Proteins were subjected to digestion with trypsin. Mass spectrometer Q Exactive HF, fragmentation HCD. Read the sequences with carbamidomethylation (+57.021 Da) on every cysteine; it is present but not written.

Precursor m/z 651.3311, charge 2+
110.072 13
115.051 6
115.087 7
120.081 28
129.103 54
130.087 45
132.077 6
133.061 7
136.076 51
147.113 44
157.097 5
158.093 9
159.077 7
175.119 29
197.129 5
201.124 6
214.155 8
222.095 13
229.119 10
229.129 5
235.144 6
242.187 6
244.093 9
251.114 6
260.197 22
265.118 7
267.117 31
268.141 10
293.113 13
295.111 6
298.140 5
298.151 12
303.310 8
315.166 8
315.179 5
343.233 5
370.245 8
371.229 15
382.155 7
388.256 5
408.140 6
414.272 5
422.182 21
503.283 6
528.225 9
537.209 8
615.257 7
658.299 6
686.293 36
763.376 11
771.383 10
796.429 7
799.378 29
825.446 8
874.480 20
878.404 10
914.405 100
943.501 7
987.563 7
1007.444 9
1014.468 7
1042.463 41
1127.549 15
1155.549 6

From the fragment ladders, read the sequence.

Precursor neutral mass is 1300.648 Da (m/z 651.3311, charge state 2+).

y series from the C-terminal end, starting value H2O + H+ (19.018):
y1 147.113: +128.095 = K
y2 260.197: +113.084 = L/I
y3 388.256: +128.059 = Q
y4 503.283: +115.027 = D
From: last y ion; to: whole peptide (MH+); difference: 798.37 = residues left unassigned

b-ion ladder, read starting at the N-terminus, from a single proton (1.007):
b 268.141: +267.134 = residues left unassigned
b 528.225: +260.084 = perhaps E + M (order unknown)
b 615.257: +87.032 = S
b 686.293: +71.036 = A
b 799.378: +113.085 = L/I
b 914.405: +115.027 = D
b 1042.463: +128.058 = Q
b 1155.549: +113.086 = L/I
The gap from the last b ion to the whole peptide (MH+, less water) is 128.10, which corresponds to K

So far the sequence reads [267.134 Da][260.084 Da]SALDQLK, with masses in place of the unread parts. Leu and Ile weigh the same, so both are written L.

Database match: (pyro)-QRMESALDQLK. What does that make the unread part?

267.134 Da is (pyro)-QR, whose residues add up to 267.133.
260.084 Da is ME, whose residues add up to 260.083.
The peptide's calculated mass is 1300.645 Da.

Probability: 0.99
Peak assignments:
  914.405 b8
  129.103 y1-18
  130.087 y1-17
  147.113 y1
  1042.463 b9
  686.293 b6
  799.378 b7
  260.197 y2
  1127.549 a10
  371.229 y3-17
  268.141 b2
  771.383 a7
  229.119 internal LD
  244.093 internal DQ
  528.225 b4
  370.245 y3-18
  615.257 b5
  382.155 b3-17
  1014.468 a9
  159.077 internal SA
  251.114 b2-17
  658.299 a6
  242.187 y2-18
  201.124 internal LD-28
  503.283 y4
  1155.549 b10
  388.256 y3